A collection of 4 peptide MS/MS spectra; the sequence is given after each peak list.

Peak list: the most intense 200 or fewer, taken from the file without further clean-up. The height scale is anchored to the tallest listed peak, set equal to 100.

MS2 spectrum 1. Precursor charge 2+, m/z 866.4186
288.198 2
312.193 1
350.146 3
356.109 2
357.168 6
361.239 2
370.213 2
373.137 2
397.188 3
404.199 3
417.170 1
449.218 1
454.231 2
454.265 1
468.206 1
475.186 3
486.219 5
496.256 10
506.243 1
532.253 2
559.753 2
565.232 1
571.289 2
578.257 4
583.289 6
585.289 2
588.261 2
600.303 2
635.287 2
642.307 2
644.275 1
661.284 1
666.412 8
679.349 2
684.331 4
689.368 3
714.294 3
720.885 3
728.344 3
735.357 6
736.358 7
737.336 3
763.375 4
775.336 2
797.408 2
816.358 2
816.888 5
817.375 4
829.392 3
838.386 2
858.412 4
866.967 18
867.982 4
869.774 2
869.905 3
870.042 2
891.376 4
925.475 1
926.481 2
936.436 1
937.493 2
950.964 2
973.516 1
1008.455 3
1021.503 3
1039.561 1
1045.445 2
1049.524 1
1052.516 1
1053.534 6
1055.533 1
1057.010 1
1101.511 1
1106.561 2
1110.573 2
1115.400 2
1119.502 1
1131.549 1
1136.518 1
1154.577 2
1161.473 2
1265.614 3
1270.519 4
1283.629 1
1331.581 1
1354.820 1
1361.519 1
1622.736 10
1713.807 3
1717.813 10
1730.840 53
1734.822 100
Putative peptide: VYWETGAQITSPHDK
Estimated confidence: probable
Chemical formula: C78H114N20O25
Theoretical neutral mass: 1730.8264 Da
Cleavages seen: 10 of 14
Organism: Homo sapiens
Measured neutral mass: 1730.823 Da
Matched peaks: 496.256 y4+, 583.289 y5+, 684.331 y6+, 797.408 y7+, 925.475 y8+, 1053.534 y10+, 1154.577 y11+, 1283.629 y12+, 642.307 y12++, 735.357 y13++, 816.888 y14++, 449.218 b3+, 578.257 b4+, 454.231 y8-H2O++, 1265.614 y12-H2O+, 1131.549 b10-H2O+

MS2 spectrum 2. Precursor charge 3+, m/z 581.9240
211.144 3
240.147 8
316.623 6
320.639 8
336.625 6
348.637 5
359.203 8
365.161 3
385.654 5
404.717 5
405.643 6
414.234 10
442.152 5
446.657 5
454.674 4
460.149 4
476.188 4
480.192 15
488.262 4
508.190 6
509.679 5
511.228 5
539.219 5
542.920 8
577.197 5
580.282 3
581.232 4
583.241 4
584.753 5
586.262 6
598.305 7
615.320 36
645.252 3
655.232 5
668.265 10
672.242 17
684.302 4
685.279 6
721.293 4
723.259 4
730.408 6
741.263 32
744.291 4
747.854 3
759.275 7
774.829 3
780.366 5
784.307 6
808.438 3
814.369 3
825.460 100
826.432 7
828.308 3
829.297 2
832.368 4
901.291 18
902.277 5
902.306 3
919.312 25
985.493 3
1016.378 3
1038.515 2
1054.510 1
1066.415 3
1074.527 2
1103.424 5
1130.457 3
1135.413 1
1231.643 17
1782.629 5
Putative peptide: GHTESC(+57.02)SC(+57.02)PLQQSPR
Estimated confidence: probable
Chemical formula: C68H110N24O26S2
Theoretical neutral mass: 1742.7465 Da
Cleavages seen: 5 of 14
Organism: Homo sapiens
Measured neutral mass: 1742.750 Da
Matched peaks: 359.203 y3+, 615.320 y5+, 825.460 y7+, 985.493 y8+, 672.242 b6+, 336.625 b6++, 759.275 b7+, 919.312 b8+, 460.149 b8++, 598.305 y5-NH3+, 808.438 y7-NH3+, 404.717 y7-NH3++, 1054.510 y9-H2O+, 741.263 b7-H2O+, 901.291 b8-H2O+, 211.144 PL internal

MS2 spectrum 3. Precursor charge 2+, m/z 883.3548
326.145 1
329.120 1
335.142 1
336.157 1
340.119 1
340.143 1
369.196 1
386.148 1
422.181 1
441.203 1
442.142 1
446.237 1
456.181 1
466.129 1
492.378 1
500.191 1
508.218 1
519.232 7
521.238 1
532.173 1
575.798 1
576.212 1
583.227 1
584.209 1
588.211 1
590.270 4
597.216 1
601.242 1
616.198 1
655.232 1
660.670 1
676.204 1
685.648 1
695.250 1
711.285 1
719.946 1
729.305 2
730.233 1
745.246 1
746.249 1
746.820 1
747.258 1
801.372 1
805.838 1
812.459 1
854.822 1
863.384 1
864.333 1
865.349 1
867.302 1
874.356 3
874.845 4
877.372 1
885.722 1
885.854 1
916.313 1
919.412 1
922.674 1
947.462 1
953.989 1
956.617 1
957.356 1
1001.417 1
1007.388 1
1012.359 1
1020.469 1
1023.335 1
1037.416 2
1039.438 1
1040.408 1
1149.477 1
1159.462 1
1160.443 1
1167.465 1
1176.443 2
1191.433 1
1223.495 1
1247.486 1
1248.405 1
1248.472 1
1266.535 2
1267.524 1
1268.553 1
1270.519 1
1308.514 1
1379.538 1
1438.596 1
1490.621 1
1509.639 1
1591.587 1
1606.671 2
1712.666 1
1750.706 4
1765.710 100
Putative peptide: C(+57.02)PQNTQC(+57.02)SAEAPSC(+57.02)R
Estimated confidence: probable
Chemical formula: C66H108N24O27S3
Theoretical neutral mass: 1764.6978 Da
Cleavages seen: 9 of 14
Organism: Homo sapiens
Measured neutral mass: 1764.695 Da
Matched peaks: 422.181 y3+, 519.232 y4+, 590.270 y5+, 877.372 y8+, 1037.416 y9+, 1266.535 y11+, 386.148 b3+, 500.191 b4+, 601.242 b5+, 729.305 b6+, 1176.443 b10+, 1247.486 b11+, 1591.587 b14+, 1490.621 y13-H2O+, 583.227 b5-H2O+, 584.209 b5-NH3+, 711.285 b6-H2O+, 874.356 parent-H2O++, 874.845 parent-NH3++, 1765.710 parent+

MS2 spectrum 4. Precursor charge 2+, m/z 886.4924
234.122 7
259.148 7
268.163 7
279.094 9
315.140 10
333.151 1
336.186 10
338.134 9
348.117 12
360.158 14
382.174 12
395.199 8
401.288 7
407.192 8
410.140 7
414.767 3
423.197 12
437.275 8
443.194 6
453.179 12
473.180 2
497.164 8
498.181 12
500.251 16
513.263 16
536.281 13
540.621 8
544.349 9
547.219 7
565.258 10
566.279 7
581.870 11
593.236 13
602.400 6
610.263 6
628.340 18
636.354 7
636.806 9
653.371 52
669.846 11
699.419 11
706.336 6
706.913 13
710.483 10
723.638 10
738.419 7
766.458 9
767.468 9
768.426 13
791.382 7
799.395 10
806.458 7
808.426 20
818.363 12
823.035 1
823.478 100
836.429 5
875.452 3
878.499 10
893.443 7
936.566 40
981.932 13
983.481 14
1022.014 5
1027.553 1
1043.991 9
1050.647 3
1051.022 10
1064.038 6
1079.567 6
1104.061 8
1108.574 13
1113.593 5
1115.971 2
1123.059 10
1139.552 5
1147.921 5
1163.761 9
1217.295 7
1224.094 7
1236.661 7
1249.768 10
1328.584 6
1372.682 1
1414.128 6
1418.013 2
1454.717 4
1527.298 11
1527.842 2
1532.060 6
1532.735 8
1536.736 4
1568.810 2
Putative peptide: IMDYSLLLGIHDIIR
Estimated confidence: secure
Chemical formula: C81H134N20O22S
Theoretical neutral mass: 1770.9702 Da
Cleavages seen: 9 of 14
Organism: Homo sapiens
Measured neutral mass: 1770.970 Da
Matched peaks: 401.288 y3+, 653.371 y5+, 766.458 y6+, 823.478 y7+, 936.566 y8+, 581.870 y10++, 1249.768 y11+, 706.913 y12++, 1527.842 y13+, 360.158 b3+, 610.263 b5+, 836.429 b7+, 636.354 y5-NH3+, 806.458 y7-NH3+, 808.426 a7+, 410.140 MDY internal, 423.197 GIHD internal

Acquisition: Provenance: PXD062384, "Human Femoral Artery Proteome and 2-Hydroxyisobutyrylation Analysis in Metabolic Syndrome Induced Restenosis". The material is from Homo sapiens. Digestion of the proteins employed trypsin. Acquired on timsTOF Pro. Charge deconvolution was applied to those fragments whose charge was readable.